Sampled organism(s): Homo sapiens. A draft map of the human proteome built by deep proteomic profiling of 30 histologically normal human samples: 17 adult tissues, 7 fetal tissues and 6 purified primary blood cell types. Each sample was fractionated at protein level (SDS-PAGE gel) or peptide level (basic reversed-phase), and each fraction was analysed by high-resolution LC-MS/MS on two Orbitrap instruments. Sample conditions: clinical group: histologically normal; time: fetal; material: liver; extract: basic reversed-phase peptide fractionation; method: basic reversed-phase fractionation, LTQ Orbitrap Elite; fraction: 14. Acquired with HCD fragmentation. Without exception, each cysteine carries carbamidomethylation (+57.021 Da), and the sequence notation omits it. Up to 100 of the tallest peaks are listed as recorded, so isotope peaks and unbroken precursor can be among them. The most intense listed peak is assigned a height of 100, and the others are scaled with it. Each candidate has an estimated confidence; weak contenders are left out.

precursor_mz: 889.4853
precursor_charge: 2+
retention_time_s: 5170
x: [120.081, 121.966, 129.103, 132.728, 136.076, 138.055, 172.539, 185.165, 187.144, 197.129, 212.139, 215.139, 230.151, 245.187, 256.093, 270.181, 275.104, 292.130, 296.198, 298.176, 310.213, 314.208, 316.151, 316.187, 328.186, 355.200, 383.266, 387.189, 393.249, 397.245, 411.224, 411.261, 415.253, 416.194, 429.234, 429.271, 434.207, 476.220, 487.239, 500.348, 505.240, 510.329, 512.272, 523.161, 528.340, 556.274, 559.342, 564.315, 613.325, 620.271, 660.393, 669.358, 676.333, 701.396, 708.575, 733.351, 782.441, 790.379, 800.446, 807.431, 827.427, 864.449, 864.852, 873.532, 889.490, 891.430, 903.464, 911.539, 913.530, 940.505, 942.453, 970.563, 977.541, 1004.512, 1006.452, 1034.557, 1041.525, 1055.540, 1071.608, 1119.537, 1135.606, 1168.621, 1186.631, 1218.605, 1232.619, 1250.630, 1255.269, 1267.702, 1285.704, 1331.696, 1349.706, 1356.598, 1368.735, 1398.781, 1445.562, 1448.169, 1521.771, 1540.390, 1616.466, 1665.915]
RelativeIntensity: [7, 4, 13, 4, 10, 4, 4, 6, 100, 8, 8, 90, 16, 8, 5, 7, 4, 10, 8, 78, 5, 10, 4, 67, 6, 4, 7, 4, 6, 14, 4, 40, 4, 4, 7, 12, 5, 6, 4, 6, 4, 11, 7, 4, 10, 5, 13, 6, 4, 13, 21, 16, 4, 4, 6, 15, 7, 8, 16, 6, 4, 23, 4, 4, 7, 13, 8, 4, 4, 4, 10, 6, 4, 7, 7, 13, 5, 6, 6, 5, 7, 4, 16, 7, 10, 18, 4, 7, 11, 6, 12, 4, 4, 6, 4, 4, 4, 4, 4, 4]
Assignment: TLTIVDTGIGM[Oxidation]TKADLI - weak, 50%; else TLTLVDTGIGM[Oxidation]TKADLI - weak, 50%
Mass alone cannot separate the I and L versions.
Ions assigned, taking the likeliest candidate: 187.144 (a(2)) | 215.139 (b(2)) | 298.176 (b(3)-H2O) | 316.187 (b(3)) | 411.261 (b(4)-H2O) | 864.449 (y(8)) | 660.393 (y(6)) | 1250.630 (y(12)) | 1186.631 (y(12)-CH4SO) | 230.151 (internal-TK) | 559.342 (y(5)) | 1034.557 (y(10)) | 1349.706 (y(13)) | 429.271 (b(4)) | 510.329 (b(5)-H2O) | 1285.704 (y(13)-CH4SO) | 314.208 (internal-TIV) | 528.340 (b(5)) | 1232.619 (y(12)-H2O) | 296.198 (internal-TIV-H2O) | 212.139 (internal-TK-H2O) | 197.129 (b(2)-H2O) | 245.187 (y(2)) | 429.234 (internal-TIVD) | 1135.606 (y(11)) | 889.490 (prec++) | 500.348 (a(5)) | 1331.696 (y(13)-H2O) | 1071.608 (y(11)-CH4SO) | 1398.781 (y(14)-CH4SO) | 328.186 (internal-IVD) | 807.431 (y(7)) | 970.563 (y(10)-CH4SO) | 434.207 (internal-GM[Oxidation]TK) | 387.189 (internal-DTGI) | 316.151 (internal-VDT) | 977.541 (y(9))